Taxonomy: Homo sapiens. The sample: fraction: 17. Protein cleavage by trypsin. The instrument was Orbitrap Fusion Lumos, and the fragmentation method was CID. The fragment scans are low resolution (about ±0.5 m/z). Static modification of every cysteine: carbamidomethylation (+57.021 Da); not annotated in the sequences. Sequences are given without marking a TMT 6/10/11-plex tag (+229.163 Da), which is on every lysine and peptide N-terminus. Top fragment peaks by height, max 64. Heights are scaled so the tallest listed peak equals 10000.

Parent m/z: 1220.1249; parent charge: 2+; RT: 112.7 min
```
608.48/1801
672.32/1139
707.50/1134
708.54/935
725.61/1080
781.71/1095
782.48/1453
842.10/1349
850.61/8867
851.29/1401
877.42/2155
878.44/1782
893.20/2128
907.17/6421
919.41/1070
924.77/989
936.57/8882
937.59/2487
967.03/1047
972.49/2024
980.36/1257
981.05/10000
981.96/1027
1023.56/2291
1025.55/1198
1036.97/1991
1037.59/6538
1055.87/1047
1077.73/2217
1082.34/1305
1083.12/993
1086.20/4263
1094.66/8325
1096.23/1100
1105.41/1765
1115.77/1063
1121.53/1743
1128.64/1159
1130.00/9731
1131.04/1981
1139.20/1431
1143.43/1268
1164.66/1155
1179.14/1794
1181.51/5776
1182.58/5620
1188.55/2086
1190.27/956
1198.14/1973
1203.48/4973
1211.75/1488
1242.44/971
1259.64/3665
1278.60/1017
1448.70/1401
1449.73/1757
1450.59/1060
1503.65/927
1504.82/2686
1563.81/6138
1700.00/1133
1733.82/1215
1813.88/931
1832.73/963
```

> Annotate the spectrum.
608.48 b3 | 707.50 b4 | 725.61 b11(2+) | 850.61 b13(2+) | 877.42 y7 | 907.17 b14(2+) | 919.41 b6-NH3 | 936.57 b6 | 937.59 b6 M+1 | 972.49 y8-H2O | 1164.66 b8-NH3 | 1181.51 b8 | 1278.60 b9 | 1449.73 b11 | 1450.59 b11 M+1 | 1503.65 y13 | 1700.00 b13 | 1813.88 y16-H2O

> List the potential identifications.
  QHIVNDMNPGNLHLFINAY [high, 99%]

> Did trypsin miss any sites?
No.

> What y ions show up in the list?
y7 and y13.

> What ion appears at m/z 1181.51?
Ion b8 is the peak at m/z 1181.51: the first 8 residues (QHIVNDMN), charge 1+.

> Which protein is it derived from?
Protein NDRG1 (NDRG1, Q92597), residues 213 to 231.